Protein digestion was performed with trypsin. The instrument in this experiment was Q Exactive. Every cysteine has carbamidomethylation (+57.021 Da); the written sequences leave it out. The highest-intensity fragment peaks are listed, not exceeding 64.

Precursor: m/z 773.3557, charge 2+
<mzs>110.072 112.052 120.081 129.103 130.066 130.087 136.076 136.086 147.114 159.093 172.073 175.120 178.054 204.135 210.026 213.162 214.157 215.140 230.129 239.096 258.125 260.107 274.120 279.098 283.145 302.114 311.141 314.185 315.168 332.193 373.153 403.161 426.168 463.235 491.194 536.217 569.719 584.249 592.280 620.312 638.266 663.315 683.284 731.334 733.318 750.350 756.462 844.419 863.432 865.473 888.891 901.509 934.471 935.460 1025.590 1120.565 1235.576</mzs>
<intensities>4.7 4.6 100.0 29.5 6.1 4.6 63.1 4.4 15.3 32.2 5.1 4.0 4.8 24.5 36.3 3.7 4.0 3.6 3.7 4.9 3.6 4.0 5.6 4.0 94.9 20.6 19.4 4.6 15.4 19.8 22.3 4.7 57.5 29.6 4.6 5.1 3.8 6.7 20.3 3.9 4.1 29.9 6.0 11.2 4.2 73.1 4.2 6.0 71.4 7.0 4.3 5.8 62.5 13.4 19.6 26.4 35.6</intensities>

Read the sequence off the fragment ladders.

Precursor neutral mass is 1544.697 Da (m/z 773.3557, charge state 2+).

Beginning at water plus a proton (19.018), read the y ions from the C-terminus:
y1 147.114: +128.096 = K
y2 204.135: +57.021 = G
y3 332.193: +128.058 = Q
y4 463.235: +131.042 = M
y5 592.280: +129.045 = E
y6 663.315: +71.035 = A
y7 750.350: +87.035 = S
y8 863.432: +113.082 = L/I
y9 934.471: +71.039 = A
y11 1235.576: +301.105 = a gap (could be D + W, in either order)
From the final y ion to the whole peptide (MH+): 310.13 = a gap (could be F + Y, in either order)

b series, read from the N-terminus, beginning at a proton (1.007):
b2 311.141: +310.134 = a gap (could be F + Y, in either order)
b3 426.168: +115.027 = D
b5 683.284: +257.116 = a gap (could be A + W, or E + Q, in either order)

The complement of y 934.471 lies 186.07 from b 426.168: W

These steps get as far as <310.134>DWALSAEMQGK, leaving the gaps open. Mass does not tell L from I, so L stands for either.

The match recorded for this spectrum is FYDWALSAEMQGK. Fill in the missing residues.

310.134 Da is FY, whose residues add up to 310.132.
Whole peptide: calculated 1544.697 Da, measured 1544.697.

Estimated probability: 99%
Matched peaks:
* 147.114 = y1
* 204.135 = y2
* 332.193 = y3
* 463.235 = y4
* 592.280 = y5
* 663.315 = y6
* 750.350 = y7
* 863.432 = y8
* 934.471 = y9
* 1235.576 = y11
* 311.141 = b2
* 426.168 = b3
* 683.284 = b5
* 129.103 = y1-18
* 130.087 = y1-17
* 314.185 = y3-18
* 315.168 = y3-17
* 733.318 = y7-17
* 283.145 = a2
* 230.129 = internal-WA-28
* 258.125 = internal-WA
* 260.107 = internal-MQ
* 274.120 = internal-DW-28
* 279.098 = internal-YD
* 302.114 = internal-DW
* 373.153 = internal-DWA
* 536.217 = internal-YDWA
* 120.081 = imm. F
* 136.076 = imm. Y
* 159.093 = imm. W